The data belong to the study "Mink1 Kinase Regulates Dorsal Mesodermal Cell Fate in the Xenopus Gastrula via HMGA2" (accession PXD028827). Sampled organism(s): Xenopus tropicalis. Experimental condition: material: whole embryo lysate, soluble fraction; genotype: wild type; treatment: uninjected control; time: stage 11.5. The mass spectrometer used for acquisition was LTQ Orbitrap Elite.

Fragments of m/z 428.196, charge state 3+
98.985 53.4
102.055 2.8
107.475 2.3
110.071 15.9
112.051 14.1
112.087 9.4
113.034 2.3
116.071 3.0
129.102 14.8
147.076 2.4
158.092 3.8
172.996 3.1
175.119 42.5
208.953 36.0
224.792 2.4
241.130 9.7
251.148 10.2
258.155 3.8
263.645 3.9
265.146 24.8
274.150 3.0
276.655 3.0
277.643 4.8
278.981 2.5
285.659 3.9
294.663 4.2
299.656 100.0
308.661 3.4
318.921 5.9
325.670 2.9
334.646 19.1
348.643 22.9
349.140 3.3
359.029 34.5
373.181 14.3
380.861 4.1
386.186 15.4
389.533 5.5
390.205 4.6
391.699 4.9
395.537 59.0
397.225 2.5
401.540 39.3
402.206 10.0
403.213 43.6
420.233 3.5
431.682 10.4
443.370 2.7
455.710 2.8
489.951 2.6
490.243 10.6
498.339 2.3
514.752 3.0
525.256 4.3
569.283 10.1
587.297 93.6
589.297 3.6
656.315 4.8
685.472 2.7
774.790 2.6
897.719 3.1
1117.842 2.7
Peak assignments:
175.119 y1
403.213 y3
490.243 y4
587.297 y5
455.710 y7^2
258.155 b2
373.181 b3
265.146 b4^2
348.643 b5^2
158.092 y1-NH3
386.186 y3-NH3
569.283 y5-H2O
656.315 y6-H3PO4
241.130 b2-NH3
299.656 b5-H3PO4^2
391.699 b7-H3PO4^2
431.682 b7-H2O^2
395.537 prec-H3PO4^3
112.087 Imm-R-NH3
349.140 b5^2+i
Possible sequences:
1) TRDRS[Phospho]PSPMR: almost certain
Modifications: phosphorylation on S5; Matched intensity: 58%; Order not fixed by the main ion series: T1-R2, P8-M9